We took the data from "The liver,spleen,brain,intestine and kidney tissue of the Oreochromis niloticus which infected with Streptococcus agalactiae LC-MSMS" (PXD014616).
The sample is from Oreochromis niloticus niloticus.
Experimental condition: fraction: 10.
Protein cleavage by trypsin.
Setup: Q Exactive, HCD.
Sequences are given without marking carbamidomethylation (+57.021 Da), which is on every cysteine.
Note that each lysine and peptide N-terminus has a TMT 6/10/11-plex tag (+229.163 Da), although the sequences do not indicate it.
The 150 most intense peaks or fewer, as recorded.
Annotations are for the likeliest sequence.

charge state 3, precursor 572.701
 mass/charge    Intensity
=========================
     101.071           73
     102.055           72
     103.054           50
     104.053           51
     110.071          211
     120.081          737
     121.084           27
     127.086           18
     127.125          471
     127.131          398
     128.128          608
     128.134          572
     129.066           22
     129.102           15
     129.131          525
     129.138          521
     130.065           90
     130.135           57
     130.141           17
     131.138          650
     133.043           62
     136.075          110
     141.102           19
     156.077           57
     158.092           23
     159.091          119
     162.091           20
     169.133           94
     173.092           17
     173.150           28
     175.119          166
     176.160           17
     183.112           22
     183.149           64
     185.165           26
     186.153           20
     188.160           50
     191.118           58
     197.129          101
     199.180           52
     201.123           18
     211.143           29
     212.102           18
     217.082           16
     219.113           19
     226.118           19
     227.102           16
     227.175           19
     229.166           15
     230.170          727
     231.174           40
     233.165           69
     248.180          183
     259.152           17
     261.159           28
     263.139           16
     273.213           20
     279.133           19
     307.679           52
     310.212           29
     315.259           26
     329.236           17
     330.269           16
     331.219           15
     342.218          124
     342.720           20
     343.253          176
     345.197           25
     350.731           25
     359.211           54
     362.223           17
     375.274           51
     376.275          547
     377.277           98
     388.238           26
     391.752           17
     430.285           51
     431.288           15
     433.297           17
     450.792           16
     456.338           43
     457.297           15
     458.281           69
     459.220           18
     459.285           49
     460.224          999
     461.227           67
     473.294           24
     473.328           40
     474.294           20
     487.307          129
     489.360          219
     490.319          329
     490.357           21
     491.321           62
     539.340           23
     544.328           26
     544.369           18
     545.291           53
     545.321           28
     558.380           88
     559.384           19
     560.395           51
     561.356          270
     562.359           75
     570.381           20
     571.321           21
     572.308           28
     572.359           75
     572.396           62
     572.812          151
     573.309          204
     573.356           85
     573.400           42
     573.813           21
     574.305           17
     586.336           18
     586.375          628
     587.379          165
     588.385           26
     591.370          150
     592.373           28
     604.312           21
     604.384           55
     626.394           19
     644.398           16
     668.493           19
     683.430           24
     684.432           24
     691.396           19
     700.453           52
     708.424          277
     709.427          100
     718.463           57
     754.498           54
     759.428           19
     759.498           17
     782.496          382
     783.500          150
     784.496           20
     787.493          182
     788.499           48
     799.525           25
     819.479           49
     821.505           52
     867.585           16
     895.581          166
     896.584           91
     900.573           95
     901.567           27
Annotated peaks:
* 120.081 = imm(F)
* 121.084 = imm(F) M+1
* 127.125 = reporter ion
* 127.131 = reporter ion
* 128.128 = reporter ion
* 128.134 = reporter ion
* 129.131 = reporter ion
* 129.138 = reporter ion
* 130.135 = reporter ion
* 130.141 = reporter ion
* 131.138 = reporter ion
* 230.170 = intact tag
* 231.174 = intact tag M+1
* 310.212 = PVL internal
* 315.259 = a1
* 343.253 = b1
* 376.275 = y1
* 377.277 = y1 M+1
* 430.285 = b2
* 431.288 = b2 M+1
* 473.294 = y2-17
* 487.307 = b3
* 490.319 = y2
* 491.321 = y2 M+1
* 544.328 = y3-17
* 558.380 = a4
* 559.384 = a4 M+1
* 561.356 = y3
* 562.359 = y3 M+1
* 586.375 = b4
* 587.379 = b4 M+1
* 588.385 = b4 M+2
* 683.430 = b5
* 691.396 = y4-17
* 708.424 = y4
* 709.427 = y4 M+1
* 754.498 = a6
* 782.496 = b6
* 783.500 = b6 M+1
* 784.496 = b6 M+2
* 821.505 = y5
* 867.585 = a7
* 895.581 = b7
* 896.584 = b7 M+1
ID: LSGVPVLIFANK
Conf.: 0.99
Modifications: only the fixed ones
Explained intensity: 61%
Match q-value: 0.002
Organism: Oreochromis niloticus
Neutral mass: 1715.081 Da
Residues whose order the peaks leave open: none